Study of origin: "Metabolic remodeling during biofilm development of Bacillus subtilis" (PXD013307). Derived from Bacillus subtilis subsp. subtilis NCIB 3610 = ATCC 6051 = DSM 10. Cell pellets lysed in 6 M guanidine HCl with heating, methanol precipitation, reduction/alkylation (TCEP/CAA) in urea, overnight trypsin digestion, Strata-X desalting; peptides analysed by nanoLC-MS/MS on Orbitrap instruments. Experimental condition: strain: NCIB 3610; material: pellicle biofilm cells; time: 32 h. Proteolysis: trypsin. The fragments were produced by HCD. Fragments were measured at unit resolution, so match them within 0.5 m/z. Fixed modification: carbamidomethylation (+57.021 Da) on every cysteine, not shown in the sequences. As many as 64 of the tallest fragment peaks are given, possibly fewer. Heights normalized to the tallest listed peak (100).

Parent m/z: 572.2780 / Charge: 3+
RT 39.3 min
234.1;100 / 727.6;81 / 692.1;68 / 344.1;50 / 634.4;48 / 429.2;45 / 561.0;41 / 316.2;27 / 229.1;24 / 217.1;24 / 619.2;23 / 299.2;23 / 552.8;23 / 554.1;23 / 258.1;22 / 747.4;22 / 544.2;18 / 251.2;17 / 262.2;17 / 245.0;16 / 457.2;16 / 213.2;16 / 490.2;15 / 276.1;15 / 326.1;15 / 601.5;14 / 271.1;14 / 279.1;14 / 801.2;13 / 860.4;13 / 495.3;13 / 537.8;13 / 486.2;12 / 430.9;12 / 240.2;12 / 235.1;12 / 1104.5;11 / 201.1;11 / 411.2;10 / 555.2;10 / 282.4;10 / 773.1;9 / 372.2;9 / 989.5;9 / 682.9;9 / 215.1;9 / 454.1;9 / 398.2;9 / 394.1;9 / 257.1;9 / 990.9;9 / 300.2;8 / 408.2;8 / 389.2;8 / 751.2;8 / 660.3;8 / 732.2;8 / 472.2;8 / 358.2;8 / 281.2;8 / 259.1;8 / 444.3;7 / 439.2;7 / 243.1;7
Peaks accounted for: 276.1 is y2 +EK; 389.2 is y3 +I; 490.2 is y4 +T; 619.2 is y5 +E; 747.4 is y6 +K; 860.4 is y7 +I; 430.9 is y7++; 989.5 is y8 +E; 495.3 is y8++; 1104.5 is y9 +D; 552.8 is y9++; 634.4 is y10++ +Y; 692.1 is y11++ +D; 727.6 is y12++ +A; 801.2 is y13++ +F; 262.2 is b2 +NF; 258.1 is y2-H2O; 372.2 is y3-NH3; 472.2 is y4-H2O; 245.0 is b2-NH3; 316.2 is b3-NH3; 234.1 is a2
Plausible peptides:
- NFADYDEIKETIEK, almost certain
Calculated mass: 1713.8097 Da
Precursor error: +1.4 ppm
Intensity explained: 49%
Cleavages seen: 12 of 13
Protein's organism: Bacillus subtilis
Observed mass: 1713.812 Da